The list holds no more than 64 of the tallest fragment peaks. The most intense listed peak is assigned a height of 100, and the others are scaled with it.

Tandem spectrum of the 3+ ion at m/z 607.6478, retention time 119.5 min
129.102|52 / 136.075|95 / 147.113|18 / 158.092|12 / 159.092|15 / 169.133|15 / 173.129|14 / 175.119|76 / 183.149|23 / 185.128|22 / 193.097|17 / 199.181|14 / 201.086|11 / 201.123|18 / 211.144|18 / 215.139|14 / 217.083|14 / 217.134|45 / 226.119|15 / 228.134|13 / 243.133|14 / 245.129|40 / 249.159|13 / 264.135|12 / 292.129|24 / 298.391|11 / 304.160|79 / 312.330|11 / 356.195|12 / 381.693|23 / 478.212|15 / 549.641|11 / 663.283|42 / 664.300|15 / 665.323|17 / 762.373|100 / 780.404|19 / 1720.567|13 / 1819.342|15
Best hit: (+57.02)-YAWQGVALLPFVDER 0.75; anything else 0.25
Precursor neutral mass: 1819.922 Da
Peak annotations: 136.075 -> imm. Y, 158.092 -> y1-NH3, 159.092 -> imm. W, 175.119 -> y1, 183.149 -> int. LP-CO, 185.128 -> int. AL, 193.097 -> a1, 211.144 -> int. LP, 217.134 -> int. PF-CO, 228.134 -> int. GVA, 245.129 -> int. PF, 264.135 -> a2, 292.129 -> b2, 304.160 -> y2, 356.195 -> int. QGVA, 381.693 -> y6^2+, 478.212 -> b3, 663.283 -> b5, 665.323 -> y5, 762.373 -> y6

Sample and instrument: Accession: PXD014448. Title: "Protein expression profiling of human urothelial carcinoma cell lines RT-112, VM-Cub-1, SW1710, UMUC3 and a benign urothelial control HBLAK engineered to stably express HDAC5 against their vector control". Biological source: Homo sapiens. Sample conditions: strain: HBLAK; material: cultured cells; genotype: empty vector control; health: benign urothelial; medium: CnT-Prime epithelial culture medium. Peptides were produced with trypsin as the protease. MS instrument: Q Exactive | fragmentation: HCD.